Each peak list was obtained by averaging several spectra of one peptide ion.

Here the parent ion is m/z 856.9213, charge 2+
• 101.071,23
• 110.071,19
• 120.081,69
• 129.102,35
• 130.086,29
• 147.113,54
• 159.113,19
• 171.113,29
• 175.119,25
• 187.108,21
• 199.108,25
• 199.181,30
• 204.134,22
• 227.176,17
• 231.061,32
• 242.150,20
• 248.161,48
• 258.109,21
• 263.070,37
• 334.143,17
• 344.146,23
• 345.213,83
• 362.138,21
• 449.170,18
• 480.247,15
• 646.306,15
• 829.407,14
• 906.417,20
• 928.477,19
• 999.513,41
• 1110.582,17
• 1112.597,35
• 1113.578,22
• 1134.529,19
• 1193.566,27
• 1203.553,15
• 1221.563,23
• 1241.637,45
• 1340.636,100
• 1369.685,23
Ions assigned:
101.071: imm Q
120.081: imm F
129.102: y1-H2O
130.086: y1-NH3
147.113: y1
171.113: internal-AV
199.108: internal-PT
231.061: b2
242.150: internal-LQ
248.161: y2
258.109: internal-QE
344.146: b3
345.213: y3
829.407: y7
928.477: y8
999.513: y9
1112.597: y10
1134.529: b10
1193.566: a11
1203.553: b11-H2O
1221.563: b11
1241.637: y11
Leading candidate: DDLQELAVVESFPTK with a sodium ion in place of a proton (+21.982 Da) (unlocalised), 99%
Species: Escherichia coli

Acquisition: Species: Escherichia coli. Tandem mass spectra were obtained by HCD.